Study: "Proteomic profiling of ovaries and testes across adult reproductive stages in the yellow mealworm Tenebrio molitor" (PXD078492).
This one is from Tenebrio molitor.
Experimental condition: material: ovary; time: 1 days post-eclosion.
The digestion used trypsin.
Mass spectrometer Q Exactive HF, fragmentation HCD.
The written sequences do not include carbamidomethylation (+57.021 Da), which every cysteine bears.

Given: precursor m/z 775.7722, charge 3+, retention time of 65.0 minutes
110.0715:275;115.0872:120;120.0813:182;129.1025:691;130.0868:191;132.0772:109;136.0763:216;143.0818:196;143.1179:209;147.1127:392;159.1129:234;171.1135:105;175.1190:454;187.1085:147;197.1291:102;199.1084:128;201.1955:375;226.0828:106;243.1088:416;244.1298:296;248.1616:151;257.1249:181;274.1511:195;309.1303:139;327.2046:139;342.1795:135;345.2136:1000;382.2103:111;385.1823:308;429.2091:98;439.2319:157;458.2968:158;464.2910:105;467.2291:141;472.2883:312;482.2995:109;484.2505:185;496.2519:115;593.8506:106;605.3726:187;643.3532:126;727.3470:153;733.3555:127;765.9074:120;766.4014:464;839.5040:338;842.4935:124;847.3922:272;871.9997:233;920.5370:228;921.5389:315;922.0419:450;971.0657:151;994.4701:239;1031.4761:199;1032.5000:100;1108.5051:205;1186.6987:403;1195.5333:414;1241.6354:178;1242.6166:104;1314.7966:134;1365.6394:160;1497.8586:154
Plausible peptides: {"AANQVVSNNIKPLHPNAVIPTK": "99%"}
Mods: none
Chemical formula: C103H173N31O30
Calculated monoisotopic mass: 2324.2965 Da
Error: -0.7 ppm
Cleavages seen: 12 of 21
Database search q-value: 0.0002
Protein: glutamine--tRNA ligase (GEV33_008428, A0A8J6HGN2)
Protein positions: 1657-1678
Organism: Tenebrio molitor
Neutral mass: 2324.295 Da
Order taken from the database: S7-I10, P12-H14, P15-V18
Peak annotations: 110.0715 H immonium, 115.0872 a2, 129.1025 y1-H2O, 130.0868 y1-NH3, 143.0818 b2, 147.1127 y1, 248.1616 y2, 257.1249 b3, 327.2046 y3-H2O, 342.1795 int NQV, 345.2136 y3, 382.2103 int PNAV, 385.1823 b4, 429.2091 int SNNI, 458.2968 y4, 467.2291 b5-NH3, 484.2505 b5, 593.8506 y11 2+, 839.5040 y8, 871.9997 y16 2+, 921.5389 y17 2+, 922.0419 y17 2+ M+1, 971.0657 y18 2+, 1186.6987 y11, 1314.7966 y12